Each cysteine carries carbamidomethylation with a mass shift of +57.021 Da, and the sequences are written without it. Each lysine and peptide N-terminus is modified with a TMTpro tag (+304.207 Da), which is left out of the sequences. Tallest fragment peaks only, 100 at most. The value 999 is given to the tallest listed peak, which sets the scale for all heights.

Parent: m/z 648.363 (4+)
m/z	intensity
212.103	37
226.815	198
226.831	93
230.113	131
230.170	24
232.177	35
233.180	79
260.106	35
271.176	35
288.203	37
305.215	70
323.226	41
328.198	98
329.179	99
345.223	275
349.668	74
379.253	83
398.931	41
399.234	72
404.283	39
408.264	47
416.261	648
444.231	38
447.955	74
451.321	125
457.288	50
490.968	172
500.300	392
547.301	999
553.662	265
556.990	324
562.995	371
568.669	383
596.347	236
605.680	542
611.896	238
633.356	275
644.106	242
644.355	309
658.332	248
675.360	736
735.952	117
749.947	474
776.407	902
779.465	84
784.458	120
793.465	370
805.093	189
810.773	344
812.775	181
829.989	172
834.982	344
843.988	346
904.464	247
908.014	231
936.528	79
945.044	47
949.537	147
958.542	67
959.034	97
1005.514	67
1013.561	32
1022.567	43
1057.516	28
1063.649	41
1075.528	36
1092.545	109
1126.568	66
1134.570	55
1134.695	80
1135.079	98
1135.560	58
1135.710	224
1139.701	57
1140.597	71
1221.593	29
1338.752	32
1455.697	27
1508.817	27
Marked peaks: 288.203 = y2 +LR, 345.223 = y3 +G, 416.261 = y4 +A, 547.301 = y5 +M, 675.360 = y6 +Q, 776.407 = y7 +T, 904.464 = y8 +Q, 1005.514 = y9 +T, 1092.545 = y10 +S, 1221.593 = y11 +E, 1455.697 = y13 +SF, 379.253 = b4(3+), 611.896 = b5(2+) +S, 408.264 = b5(3+), 457.288 = b6(3+) +F, 749.947 = b7(2+) +E, 500.300 = b7(3+), 793.465 = b8(2+) +S, 843.988 = b9(2+) +T, 562.995 = b9(3+), 908.014 = b10(2+) +Q, 605.680 = b10(3+), 958.542 = b11(2+) +T, 1022.567 = b12(2+) +Q, 271.176 = y2-NH3, 328.198 = y3-NH3, 399.234 = y4-NH3, 658.332 = y6-NH3, 1075.528 = y10-NH3, 784.458 = b8-H2O(2+), 834.982 = b9-H2O(2+), 949.537 = b11-H2O(2+), 1013.561 = b12-H2O(2+), 644.106 = parent-NH3(4+), 212.103 = int TQ-H2O, 230.113 = int TQ, 260.106 = int QM, 305.215 = intact tag, 644.355 = parent-NH3(4+)+i
Ranking:
  RKLESFESTQTQMAGLR [99%]
PTMs: only the fixed ones
Elemental formula: C99[13C]14H190N28[15N]4O34S
Monoisotopic mass: 2589.4194 Da
Cleavages seen: 12 of 16
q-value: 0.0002
Source protein: Putative inactivated Zn-dependent peptidase, PMBA ortholog (pmbA, Q6MPA0)
Organism: Bdellovibrio bacteriovorus
Neutral mass: 2589.423 Da

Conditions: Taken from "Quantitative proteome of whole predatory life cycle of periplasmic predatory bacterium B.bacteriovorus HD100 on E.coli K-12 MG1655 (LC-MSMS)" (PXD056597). The material is from Bdellovibrio bacteriovorus HD100. Recorded for this sample: strain: HD100 and K-12 MG1655; material: cell pellet; genotype: wild type; medium: Ca/HEPES buffer. Protein cleavage by trypsin. Spectra were acquired on Orbitrap Fusion Lumos.